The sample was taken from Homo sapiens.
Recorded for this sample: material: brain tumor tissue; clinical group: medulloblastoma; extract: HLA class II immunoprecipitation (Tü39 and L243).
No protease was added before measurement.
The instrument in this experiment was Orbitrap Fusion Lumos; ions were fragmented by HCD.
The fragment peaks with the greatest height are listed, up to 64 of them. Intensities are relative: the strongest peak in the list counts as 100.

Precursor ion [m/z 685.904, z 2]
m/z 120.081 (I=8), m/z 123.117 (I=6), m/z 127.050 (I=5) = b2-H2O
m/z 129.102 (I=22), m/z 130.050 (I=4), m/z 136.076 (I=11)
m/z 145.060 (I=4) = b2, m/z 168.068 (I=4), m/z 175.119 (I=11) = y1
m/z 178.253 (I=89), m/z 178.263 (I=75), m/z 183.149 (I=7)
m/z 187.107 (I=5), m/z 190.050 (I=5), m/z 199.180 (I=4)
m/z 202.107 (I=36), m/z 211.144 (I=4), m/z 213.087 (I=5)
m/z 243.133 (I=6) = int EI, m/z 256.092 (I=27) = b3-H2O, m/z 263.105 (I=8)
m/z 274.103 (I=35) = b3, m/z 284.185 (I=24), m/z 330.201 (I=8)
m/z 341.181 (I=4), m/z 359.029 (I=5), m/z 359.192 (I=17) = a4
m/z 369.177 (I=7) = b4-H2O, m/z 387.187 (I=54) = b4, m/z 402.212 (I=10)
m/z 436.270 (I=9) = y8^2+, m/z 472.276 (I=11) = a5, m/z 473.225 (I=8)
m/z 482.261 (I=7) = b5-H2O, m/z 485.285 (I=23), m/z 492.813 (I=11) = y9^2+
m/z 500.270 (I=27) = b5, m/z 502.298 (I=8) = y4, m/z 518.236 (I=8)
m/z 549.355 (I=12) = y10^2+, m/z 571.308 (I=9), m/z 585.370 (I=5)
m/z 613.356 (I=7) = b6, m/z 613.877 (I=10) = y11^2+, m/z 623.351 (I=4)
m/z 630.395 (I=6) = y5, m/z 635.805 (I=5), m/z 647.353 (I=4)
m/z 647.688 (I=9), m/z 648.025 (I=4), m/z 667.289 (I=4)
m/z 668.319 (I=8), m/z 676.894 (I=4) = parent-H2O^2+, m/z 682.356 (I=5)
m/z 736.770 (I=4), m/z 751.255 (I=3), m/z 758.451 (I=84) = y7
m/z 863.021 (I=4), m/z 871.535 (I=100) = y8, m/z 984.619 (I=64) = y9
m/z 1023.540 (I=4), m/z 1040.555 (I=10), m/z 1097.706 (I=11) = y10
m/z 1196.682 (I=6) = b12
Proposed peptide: GSEIIIAGKLVDR [99%]
Modified residues: none | Molecular formula: C60H107N17O19 | Cleavages seen: 8 of 12 | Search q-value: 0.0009 | From protein: Inter-alpha-trypsin inhibitor heavy chain H5 (ITIH5, Q86UX2) | Location: 509-521 | Taxon: Homo sapiens | Measured neutral mass: 1369.793 Da